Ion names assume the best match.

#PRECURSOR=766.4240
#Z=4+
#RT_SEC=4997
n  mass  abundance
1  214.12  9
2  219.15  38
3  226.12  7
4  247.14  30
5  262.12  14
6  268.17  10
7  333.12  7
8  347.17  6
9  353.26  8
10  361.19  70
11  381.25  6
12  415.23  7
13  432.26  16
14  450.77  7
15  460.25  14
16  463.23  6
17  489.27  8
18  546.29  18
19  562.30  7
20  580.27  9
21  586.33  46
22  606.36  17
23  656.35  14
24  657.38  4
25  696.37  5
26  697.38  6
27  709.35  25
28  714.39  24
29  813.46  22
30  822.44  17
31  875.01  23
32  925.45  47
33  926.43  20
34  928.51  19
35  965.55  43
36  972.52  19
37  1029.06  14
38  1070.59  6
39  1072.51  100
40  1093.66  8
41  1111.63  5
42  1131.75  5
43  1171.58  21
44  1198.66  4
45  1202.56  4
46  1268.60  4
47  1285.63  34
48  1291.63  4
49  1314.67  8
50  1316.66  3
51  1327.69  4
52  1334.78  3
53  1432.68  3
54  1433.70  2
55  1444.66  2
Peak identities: [(656.35, "y7"), (965.55, "y10 +PVL"), (1093.66, "y11 +K"), (1334.78, "y13 +QL"), (875.01, "y17^2"), (268.17, "b3 +LGP"), (381.25, "b4 +L"), (606.36, "b6 +PQ"), (1070.59, "b11"), (1314.67, "b13 +DE"), (353.26, "a4")]
Potential peptides:
1. LGPLPQPPAAQDEPVFAQLKPVLGAANPAR 0.90
Modified residues: none; Formula: C140H224N38O39; Calculated monoisotopic mass: 3061.6713 Da; Observed mass: 3061.667 Da; Residues the ladder does not order: L1-P3, P5-Q6, P7-Q11, D12-E13, P14-A17, Q18-L19, P21-L23, G24-R30
Likely co-fragmented peptide: VFNVFCLYGNVEK, charge 2, m/z 766.38; its peaks: b2 247.14, b3 361.19, b4 460.25, y5 546.29, y7 822.44, y8 925.45, y9 1072.51, y10 1171.58, y11 1285.63

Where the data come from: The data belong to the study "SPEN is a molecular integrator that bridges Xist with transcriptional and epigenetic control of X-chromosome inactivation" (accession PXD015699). The sample originates from Mus musculus. Sample details: material: nuclear extract; extract: GFP-trap immunoprecipitate. Digested with trypsin. Measured on Q Exactive HF-X (HCD).